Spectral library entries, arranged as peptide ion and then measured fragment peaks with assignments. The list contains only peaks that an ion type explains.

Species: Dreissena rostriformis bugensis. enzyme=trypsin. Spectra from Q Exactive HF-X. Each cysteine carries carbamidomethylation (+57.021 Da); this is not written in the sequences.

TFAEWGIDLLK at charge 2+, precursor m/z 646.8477
120.0809 <26> [imm. F], 129.1021 <7> [y1-H2O], 130.0857 <5> [y1-NH3], 147.1126 <12> [y1], 159.0914 <9> [imm. W]
201.0861 <5> [int AE], 221.1286 <100> [a2], 249.1234 <39> [b2], 260.1975 <8> [y2], 286.1398 <6> [int GID]
320.1585 <11> [b3], 373.2822 <9> [y3], 399.2245 <7> [int GIDL], 472.2153 <7> [int WGID], 488.3056 <10> [y4]
601.3903 <5> [y5], 658.4121 <17> [y6], 844.4889 <23> [y7], 955.5303 <4> [y8-H2O], 973.5377 <12> [y8]
1044.5681 <27> [y9]
Match confidence: 99%

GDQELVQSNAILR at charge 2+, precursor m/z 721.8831
101.0713 <26> [imm. Q], 145.0602 <8> [a2], 173.0548 <16> [b2], 175.1193 <39> [y1], 215.1385 <14> [int EL-CO]
243.1335 <16> [int EL], 244.0922 <7> [int DQ], 258.1096 <22> [int QE], 273.1205 <7> [a3], 283.1036 <7> [b3-H2O]
288.2021 <10> [y2], 301.1133 <16> [b3], 371.1902 <9> [int QEL], 430.1555 <30> [b4], 472.3233 <9> [y4]
515.2447 <7> [a5], 543.2371 <12> [b5], 586.3671 <10> [y5], 624.2948 <6> [b6-H2O], 626.8505 <6> [y11-H2O++]
673.4001 <45> [y6], 783.4438 <7> [y7-H2O], 784.4246 <13> [y7-NH3], 801.4572 <100> [y7], 900.5264 <90> [y8]
1013.6128 <45> [y9], 1142.6423 <17> [y10]
Match confidence: 99%

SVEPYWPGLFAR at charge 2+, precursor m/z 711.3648
120.0811 <23> [imm. F], 136.0756 <29> [imm. Y], 158.0923 <3> [y1-NH3], 159.0918 <26> [imm. W], 159.1129 <44> [a2]
169.0971 <3> [b2-H2O], 175.1192 <12> [y1], 187.1074 <34> [b2], 201.1235 <12> [int VE-CO], 229.1179 <5> [int VE]
233.1286 <30> [int PY-CO], 246.1566 <5> [y2], 261.1232 <25> [int PY], 316.1511 <5> [b3], 393.2281 <4> [y3]
423.7345 <4> [y7++], 447.2036 <8> [int PYW], 563.3273 <8> [y5], 643.3551 <6> [y6-NH3], 660.3827 <100> [y6]
829.4271 <6> [y7-NH3], 846.4603 <34> [y7], 1009.5119 <13> [y8], 1106.5746 <48> [y9], 1235.6141 <4> [y10]
Match confidence: 99%

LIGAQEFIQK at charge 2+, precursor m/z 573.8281
101.0703 <11> [imm. Q], 102.0544 <7> [imm. E], 120.0807 <28> [imm. F], 129.1022 <36> [y1-H2O], 130.0851 <9> [y1-NH3]
147.1124 <21> [y1], 199.1804 <100> [a2], 227.1749 <18> [b2], 242.1477 <8> [int IGA], 257.1575 <7> [y2-H2O]
258.1419 <11> [y2-NH3], 275.1678 <10> [y2], 284.1937 <7> [b3], 386.1630 <8> [int GAQE], 388.2493 <9> [y3]
535.3228 <11> [y4], 664.3527 <7> [y5], 775.3852 <7> [y6-NH3], 792.4169 <6> [y6], 920.4827 <57> [y8]
Match confidence: 99%